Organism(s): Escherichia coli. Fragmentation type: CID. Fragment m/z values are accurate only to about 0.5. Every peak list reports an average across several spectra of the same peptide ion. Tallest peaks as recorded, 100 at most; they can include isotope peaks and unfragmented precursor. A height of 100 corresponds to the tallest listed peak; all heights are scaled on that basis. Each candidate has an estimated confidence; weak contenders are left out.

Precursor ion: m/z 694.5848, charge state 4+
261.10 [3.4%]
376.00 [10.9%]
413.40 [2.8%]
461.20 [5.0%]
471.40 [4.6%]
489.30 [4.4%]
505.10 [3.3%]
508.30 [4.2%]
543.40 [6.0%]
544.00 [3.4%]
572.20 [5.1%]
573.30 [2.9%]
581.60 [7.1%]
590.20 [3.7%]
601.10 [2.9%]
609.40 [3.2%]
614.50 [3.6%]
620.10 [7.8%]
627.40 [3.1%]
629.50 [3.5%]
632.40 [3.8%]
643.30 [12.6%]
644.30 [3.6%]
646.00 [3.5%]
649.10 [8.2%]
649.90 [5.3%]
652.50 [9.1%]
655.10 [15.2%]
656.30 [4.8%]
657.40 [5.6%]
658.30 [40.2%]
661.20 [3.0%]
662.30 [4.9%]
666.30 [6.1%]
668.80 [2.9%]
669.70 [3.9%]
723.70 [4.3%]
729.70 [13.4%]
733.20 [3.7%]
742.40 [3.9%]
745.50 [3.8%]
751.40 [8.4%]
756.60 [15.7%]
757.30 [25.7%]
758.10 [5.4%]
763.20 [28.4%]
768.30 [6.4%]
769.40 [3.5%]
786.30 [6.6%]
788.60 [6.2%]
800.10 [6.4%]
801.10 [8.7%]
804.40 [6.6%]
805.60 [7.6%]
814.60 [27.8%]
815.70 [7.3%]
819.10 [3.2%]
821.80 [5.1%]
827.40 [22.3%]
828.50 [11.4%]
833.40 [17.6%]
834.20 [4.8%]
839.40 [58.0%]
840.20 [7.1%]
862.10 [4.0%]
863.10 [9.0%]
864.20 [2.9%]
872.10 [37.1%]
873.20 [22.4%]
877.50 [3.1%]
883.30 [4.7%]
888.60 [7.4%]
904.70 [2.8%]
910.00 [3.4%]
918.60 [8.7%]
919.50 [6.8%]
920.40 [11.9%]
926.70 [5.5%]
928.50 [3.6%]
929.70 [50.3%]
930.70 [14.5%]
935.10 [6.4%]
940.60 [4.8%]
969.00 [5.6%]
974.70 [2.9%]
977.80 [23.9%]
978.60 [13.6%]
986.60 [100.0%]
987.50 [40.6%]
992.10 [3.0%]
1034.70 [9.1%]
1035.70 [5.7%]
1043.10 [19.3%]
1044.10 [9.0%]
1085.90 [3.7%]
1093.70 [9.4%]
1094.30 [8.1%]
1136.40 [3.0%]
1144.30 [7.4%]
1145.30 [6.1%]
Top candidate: LM[+15.9949]DLTTLNDDDTDEKVIALC[+57.0215]HQAK
Confidence: 0.99
Competing matches: none found
Monoisotopic mass: 2774.3103 Da | Intensity explained: 51% | Backbone bonds with an ion: 13 of 23 | From protein: Deoxyribose-phosphate aldolase (deoC, P0A6L0) | Position in protein: 14-37 | Organism: Escherichia coli | Order not shown by the fragments: L1-M2, D11-D13, E14-V16, A18-L19, C20-K24
Annotated peaks: y5+ = 643.30, y7+ = 827.40, y8+ = 940.60, y11++ = 649.10, y14++ = 814.60, y15++ = 872.10, y16++ = 929.70, y17++ = 986.60, y17+++ = 658.30, y18++ = 1043.10, y19++ = 1093.70, y19+++ = 729.70, y20+++ = 763.20, y21+++ = 801.10, y22+++ = 839.40, b2+ = 261.10, b3+ = 376.00, b4+ = 489.30, b5+ = 590.20, b7+ = 804.40, y15-H2O++ = 863.10, y16-H2O++ = 920.40, y6+ or y13++ = 756.60, b16++ or b8+ = 918.60, y5+ isotope = 644.30, y7+ isotope = 828.50